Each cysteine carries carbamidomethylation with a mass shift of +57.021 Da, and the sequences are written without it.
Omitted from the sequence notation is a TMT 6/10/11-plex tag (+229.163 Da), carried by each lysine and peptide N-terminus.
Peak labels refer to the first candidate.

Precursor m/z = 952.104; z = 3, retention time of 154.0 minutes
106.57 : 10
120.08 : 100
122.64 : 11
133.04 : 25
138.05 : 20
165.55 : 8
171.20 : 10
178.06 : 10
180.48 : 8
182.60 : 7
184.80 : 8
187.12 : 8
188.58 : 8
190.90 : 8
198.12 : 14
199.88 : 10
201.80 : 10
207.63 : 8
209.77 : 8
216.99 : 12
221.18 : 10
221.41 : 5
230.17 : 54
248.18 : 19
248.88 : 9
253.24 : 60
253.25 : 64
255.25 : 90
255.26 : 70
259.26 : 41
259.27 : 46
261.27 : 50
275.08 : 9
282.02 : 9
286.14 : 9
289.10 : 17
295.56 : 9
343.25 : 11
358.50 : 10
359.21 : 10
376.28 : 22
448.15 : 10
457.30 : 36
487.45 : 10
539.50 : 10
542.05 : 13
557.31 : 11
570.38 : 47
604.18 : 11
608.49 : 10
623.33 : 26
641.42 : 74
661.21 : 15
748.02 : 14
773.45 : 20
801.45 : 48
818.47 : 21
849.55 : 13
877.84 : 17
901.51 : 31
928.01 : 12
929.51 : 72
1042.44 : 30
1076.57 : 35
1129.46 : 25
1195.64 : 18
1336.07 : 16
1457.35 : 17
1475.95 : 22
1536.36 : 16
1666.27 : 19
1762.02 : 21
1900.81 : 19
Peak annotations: F immonium (120.08), C(cam) immonium (133.04), whole tag (230.17), b1+ (343.25), y1+ (376.28), b2+ (457.30), b3+ (570.38), y3+ (623.33), b4+ (641.42), a5+ (773.45), b5+ (801.45), a6+ (901.51), b6+ (929.51), y7+ (1042.44), b7+ (1076.57), y8+ (1129.46)
Top hit: LNIACQFFVCNESCDGSSCK (confidence 0.99)
Elemental formula: C113[13C]8H190N30[15N]2O39S4
Theoretical neutral mass: 2853.2960 Da
Share of listed intensity explained: 39%
Bonds covered: 11 of 19
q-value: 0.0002
Organism: Mytilus galloprovincialis
Neutral mass: 2853.290 Da
Stretches of unproven order: F8-E12, C14-S17, S18-C19

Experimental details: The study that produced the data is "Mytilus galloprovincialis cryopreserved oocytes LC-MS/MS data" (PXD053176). The analysed material came from Mytilus galloprovincialis. Recorded for this sample: material: oocytes; multiplexed conditions: seawater control, DMSO 1.5 M, ethylene glycol 1.5 M, each cryoprotectant with flash freezing or monitored slow freezing; fraction: 7. The protein sample was treated with trypsin for digestion. Which instrument? LTQ Orbitrap Elite.